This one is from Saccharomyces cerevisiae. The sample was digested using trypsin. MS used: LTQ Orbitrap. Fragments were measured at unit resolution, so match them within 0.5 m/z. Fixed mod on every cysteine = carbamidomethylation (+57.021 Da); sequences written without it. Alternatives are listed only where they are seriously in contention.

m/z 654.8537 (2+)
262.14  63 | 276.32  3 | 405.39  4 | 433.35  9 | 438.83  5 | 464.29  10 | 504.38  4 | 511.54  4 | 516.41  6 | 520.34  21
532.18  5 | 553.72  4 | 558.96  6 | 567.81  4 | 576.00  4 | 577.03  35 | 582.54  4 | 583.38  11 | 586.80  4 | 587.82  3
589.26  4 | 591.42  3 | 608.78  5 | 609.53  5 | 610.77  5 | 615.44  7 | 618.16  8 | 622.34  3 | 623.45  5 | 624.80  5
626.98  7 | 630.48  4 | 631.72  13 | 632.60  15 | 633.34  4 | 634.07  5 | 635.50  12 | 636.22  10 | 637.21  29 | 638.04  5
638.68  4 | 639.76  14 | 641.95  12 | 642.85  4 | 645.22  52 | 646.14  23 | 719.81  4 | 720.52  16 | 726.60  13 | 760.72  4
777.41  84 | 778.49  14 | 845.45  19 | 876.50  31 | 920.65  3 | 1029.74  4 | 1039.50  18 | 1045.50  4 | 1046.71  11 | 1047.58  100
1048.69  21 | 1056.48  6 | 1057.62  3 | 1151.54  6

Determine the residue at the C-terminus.
That is arginine (R).

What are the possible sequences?
GVIYVGHLSDSR[Label:13C(6)] [very high, 99%]

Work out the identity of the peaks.
583.38 [y5], 720.52 [y6], 777.41 [y7], 876.50 [y8], 438.83 [y8++], 1039.50 [y9], 520.34 [y9++], 577.03 [y10++], 433.35 [b4], 532.18 [b5], 589.26 [b6], 726.60 [b7], 405.39 [a4], 504.38 [a5], 778.49 [y7 iso1]